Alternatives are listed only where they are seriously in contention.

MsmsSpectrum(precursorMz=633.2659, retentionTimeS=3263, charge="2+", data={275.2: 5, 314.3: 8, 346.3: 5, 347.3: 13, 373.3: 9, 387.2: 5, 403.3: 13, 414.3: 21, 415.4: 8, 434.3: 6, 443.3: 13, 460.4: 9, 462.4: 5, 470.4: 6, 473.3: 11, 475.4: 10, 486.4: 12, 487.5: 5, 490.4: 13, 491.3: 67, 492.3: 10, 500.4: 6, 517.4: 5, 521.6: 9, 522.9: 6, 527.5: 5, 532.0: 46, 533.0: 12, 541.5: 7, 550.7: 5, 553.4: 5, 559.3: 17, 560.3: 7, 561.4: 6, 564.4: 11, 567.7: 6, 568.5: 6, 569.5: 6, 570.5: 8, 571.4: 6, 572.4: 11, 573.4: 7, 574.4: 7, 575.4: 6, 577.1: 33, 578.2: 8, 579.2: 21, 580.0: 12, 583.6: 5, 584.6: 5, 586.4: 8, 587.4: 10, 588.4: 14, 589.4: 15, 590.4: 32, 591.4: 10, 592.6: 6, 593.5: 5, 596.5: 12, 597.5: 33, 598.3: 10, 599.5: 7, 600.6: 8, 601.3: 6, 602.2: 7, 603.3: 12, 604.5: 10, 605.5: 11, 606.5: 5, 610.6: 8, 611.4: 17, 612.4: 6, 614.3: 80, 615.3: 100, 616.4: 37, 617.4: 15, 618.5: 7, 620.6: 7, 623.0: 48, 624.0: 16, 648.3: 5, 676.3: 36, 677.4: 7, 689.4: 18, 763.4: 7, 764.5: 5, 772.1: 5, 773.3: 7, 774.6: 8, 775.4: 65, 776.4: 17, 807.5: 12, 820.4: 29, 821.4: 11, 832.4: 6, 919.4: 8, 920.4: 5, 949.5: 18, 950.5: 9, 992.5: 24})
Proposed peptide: [Gln->pyro-Glu]-QGC[Carbamidomethyl]TM[Oxidation]VVGSDGR [confident]
Mods: cyclisation to pyroglutamate on the N-terminus, carbamidomethylation on C3 and oxidation on M5
Formula: C48H80N16O20S2
Theoretical neutral mass: 1264.5176 Da
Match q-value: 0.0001
Protein's organism: Homo sapiens
Fragment matches:
- 347.3: y3
- 434.3: y4
- 473.3: y5-H2O
- 491.3: y5
- 492.3: y5 iso1
- 559.3: b5-H2O
- 572.4: y6-H2O
- 577.1: b5
- 578.2: b5 iso1
- 590.4: y6
- 591.4: y6 iso1
- 648.3: a6
- 676.3: b6
- 677.4: b6 iso1
- 689.4: y7
- 775.4: b7
- 776.4: b7 iso1
- 832.4: b8
- 919.4: b9

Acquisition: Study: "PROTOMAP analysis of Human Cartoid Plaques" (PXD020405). Source organism: Homo sapiens. Protease: trypsin. Peptide fragmentation: CID. Fragment tolerance: 0.5 m/z.